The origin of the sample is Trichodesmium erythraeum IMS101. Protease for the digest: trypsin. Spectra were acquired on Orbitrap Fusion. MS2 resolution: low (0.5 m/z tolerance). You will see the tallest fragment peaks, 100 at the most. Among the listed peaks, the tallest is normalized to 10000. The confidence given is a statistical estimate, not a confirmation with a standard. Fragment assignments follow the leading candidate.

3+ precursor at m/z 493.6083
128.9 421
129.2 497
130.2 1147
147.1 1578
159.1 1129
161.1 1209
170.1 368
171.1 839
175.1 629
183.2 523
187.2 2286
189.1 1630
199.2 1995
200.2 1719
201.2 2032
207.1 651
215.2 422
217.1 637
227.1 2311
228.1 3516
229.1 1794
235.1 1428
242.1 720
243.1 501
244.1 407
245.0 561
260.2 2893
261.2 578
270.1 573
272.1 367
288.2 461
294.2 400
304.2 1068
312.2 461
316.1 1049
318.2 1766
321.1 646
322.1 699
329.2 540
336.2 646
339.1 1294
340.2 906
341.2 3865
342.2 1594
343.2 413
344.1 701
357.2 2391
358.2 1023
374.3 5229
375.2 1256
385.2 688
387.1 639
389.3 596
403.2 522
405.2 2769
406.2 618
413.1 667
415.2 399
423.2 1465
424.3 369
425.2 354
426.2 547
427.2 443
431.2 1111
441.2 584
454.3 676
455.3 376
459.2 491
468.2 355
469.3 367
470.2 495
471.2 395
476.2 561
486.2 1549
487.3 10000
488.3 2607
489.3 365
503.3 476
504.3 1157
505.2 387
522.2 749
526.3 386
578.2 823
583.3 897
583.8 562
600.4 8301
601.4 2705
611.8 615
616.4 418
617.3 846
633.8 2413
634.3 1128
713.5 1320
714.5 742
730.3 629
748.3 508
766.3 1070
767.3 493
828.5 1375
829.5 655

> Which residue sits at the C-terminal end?
Lysine [K].

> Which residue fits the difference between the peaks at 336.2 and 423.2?
Difference 87.0, in line with serine (S) (residue mass 87.0).

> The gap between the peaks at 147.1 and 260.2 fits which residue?
The observed gap, 113.1, agrees with the residue mass of leucine or isoleucine (L/I), 113.1.

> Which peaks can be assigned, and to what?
{"487.3": "y4", "600.4": "y5", "374.3": "y3", "260.2": "y2", "405.2": "b4-H2O", "601.4": "y5 M+1", "488.3": "y4 M+1", "357.2": "y6++ or y3-NH3", "318.2": "b3-H2O", "189.1": "b2", "147.1": "y1", "423.2": "b4", "828.5": "y7", "713.5": "y6", "375.2": "y3 M+1", "161.1": "a2", "504.3": "b5-H2O", "431.2": "b8-H2O++", "766.3": "b7", "171.1": "b2-H2O", "522.2": "b5", "714.5": "y6 M+1", "242.1": "y2-H2O", "829.5": "y7 M+1", "336.2": "b3", "406.2": "b4-H2O M+1", "767.3": "b7 M+1", "505.2": "b5-H2O M+1", "424.3": "b4 M+1"}

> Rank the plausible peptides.
* TSFSVEDLLINLK, confident